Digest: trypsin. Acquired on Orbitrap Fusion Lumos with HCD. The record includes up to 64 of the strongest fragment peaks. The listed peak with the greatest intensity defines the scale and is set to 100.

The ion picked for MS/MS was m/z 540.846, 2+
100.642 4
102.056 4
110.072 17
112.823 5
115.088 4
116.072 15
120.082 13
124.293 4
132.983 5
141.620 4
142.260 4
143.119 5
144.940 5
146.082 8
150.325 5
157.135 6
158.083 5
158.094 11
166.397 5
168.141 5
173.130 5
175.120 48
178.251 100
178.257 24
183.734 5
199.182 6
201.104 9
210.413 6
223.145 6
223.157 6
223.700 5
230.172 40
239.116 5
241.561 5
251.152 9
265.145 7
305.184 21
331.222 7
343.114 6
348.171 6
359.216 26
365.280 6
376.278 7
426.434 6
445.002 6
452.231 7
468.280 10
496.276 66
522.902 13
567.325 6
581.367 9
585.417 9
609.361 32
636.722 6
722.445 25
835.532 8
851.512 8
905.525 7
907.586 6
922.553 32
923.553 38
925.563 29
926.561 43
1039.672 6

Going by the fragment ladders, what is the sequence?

Precursor (2+) at m/z 540.846: neutral mass 1079.677 Da.

b-ion ladder, read starting at the N-terminus, from a single proton (1.007):
b1 359.216: +358.209 = E with the terminal +229.16
b2 496.276: +137.060 = H
b3 609.361: +113.085 = L/I
b4 722.445: +113.084 = L/I
b5 835.532: +113.087 = L/I
Step from the last b ion to MH+ less water: 227.14 = tentatively A + R, or L/I + N, or Q + V, order unknown

Putting the steps together: (+229.16)-EHLLL[227.14 Da]. This is not a full sequence. L = Leu or Ile.

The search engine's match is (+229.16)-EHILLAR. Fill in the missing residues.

227.14: AR, 227.138 by calculation
The peptide's calculated mass is 1079.665 Da.

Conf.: 98%
Annotation: {"b2": 496.276, "y1": 175.120, "tag ion": 230.172, "b3": 609.361, "b1": 359.216, "b4": 722.445, "imm(H)": 110.072, "y1-NH3": 158.094, "a2": 468.280, "y5": 585.417, "a3": 581.367, "b5": 835.532, "a1": 331.222, "imm(E)": 102.056}